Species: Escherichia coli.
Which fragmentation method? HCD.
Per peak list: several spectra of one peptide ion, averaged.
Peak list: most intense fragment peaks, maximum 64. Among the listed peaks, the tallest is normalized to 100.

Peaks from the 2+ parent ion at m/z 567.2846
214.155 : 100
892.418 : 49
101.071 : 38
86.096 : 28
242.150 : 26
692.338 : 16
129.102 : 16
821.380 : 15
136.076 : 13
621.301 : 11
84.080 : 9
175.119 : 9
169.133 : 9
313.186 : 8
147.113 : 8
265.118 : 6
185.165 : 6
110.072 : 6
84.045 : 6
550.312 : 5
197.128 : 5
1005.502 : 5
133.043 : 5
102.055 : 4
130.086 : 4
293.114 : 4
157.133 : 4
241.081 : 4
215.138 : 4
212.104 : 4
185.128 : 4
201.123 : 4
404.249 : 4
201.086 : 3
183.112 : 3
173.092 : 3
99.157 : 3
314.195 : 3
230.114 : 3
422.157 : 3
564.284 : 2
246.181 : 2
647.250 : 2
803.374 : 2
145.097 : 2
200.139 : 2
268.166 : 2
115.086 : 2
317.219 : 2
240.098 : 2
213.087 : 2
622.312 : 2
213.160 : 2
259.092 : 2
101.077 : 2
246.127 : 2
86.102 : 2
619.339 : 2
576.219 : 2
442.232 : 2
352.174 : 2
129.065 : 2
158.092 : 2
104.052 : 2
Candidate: [Carbamidomethyl]-ALAEAGC[Carbamidomethyl]SAVK
Certainty: 0.99
Modified residues: carbamidomethylation on the N-terminus and carbamidomethylation on C7
Calculated monoisotopic mass: 1132.5547 Da
Matched intensity: 76%
Backbone bonds with an ion: 10 of 10
Residues the ladder does not order: none
Explained peaks:
immonium E-H2O: 84.045
immonium K-NH3: 84.080
immonium L/I: 86.096
a1: 101.071
immonium E: 102.055
b1: 129.065
y1-H2O: 129.102
y1-NH3: 130.086
immonium C(cam): 133.043
y1: 147.113
internal LA-CO: 157.133
internal AE-CO: 173.092
internal LA: 185.128
internal AE: 201.086
a2: 214.155
b2: 242.150
y2: 246.181
b3: 313.186
b3 M+1: 314.195
y3: 317.219
y4: 404.249
b4: 442.232
y5: 564.284
y6: 621.301
y6 M+1: 622.312
y7: 692.338
y8-H2O: 803.374
y8: 821.380
y9: 892.418
y10: 1005.502